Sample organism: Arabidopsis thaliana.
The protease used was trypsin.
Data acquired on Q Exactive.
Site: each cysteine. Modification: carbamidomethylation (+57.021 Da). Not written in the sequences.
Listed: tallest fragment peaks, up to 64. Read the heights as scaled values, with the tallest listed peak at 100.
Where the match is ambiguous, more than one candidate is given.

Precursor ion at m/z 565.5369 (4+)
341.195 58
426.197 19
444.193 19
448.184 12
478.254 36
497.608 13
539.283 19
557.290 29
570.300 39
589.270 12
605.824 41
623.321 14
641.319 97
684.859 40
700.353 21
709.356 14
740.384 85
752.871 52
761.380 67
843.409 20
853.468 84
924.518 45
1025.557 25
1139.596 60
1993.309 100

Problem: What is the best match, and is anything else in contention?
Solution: ILDNTYGNGTANTALVYHHGK
Probability correct: 99%
Other candidates: none

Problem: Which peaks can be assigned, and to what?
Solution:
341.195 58 y3
426.197 19 ?
444.193 19 ?
448.184 12 ?
478.254 36 y4
497.608 13 ?
539.283 19 b5-H2O
557.290 29 b5
570.300 39 y10^2
589.270 12 ?
605.824 41 y11^2
623.321 14 ?
641.319 97 y5
684.859 40 y13^2
700.353 21 ?
709.356 14 ?
740.384 85 y6
752.871 52 ?
761.380 67 y15-H2O^2
843.409 20 y16-NH3^2
853.468 84 y7
924.518 45 y8
1025.557 25 y9
1139.596 60 y10
1993.309 100 ?

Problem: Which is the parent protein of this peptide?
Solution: Carotenoid 9,10(9',10')-cleavage dioxygenase 1 (CCD1, O65572), residues 162 to 182; the same sequence is also encoded elsewhere (other genes: 2).

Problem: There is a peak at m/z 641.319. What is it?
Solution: The m/z 641.319 peak is y5, meaning the last 5 residues (YHHGK), charge 1+.

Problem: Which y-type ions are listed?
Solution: y3, y4, y5, y6, y7, y8, y9, y10, y11 and y13.